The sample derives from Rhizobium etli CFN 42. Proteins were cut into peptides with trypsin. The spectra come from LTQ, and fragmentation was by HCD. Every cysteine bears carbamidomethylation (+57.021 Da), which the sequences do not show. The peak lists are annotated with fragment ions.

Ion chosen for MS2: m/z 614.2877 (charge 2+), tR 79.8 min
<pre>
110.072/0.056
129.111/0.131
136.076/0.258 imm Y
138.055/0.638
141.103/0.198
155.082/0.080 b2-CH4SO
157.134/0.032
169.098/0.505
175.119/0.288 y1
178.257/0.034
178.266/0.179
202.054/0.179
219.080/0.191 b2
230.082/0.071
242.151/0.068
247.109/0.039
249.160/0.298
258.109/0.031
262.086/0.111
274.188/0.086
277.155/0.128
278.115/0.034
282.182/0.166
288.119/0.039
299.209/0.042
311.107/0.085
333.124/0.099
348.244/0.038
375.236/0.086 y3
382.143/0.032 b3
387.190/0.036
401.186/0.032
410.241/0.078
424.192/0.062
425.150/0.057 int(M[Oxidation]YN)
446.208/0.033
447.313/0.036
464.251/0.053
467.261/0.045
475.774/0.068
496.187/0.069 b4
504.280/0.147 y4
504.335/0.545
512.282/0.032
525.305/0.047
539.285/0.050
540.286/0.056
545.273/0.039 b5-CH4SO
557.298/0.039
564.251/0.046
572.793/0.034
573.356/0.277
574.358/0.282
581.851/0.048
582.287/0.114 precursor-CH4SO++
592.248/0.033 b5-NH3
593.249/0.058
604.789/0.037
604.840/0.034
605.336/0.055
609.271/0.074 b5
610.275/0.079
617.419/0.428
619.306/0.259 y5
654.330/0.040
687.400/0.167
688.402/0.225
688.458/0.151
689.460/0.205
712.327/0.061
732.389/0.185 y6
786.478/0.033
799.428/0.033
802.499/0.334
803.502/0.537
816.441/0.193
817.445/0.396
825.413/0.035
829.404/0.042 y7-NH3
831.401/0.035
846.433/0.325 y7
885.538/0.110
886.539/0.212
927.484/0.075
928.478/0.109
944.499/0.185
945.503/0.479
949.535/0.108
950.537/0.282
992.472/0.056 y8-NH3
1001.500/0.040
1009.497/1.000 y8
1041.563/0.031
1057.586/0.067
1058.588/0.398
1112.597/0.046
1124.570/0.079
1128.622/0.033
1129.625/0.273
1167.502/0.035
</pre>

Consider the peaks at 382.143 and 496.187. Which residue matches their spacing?
The gap equals 114.044 and corresponds to asparagine (N), which has a residue mass of 114.043.

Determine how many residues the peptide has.
Residue count: 10.

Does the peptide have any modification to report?
Affirmative: oxidation on M2.

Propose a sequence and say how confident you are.
AM[Oxidation]YNLDESIR
Chance of being right: 99%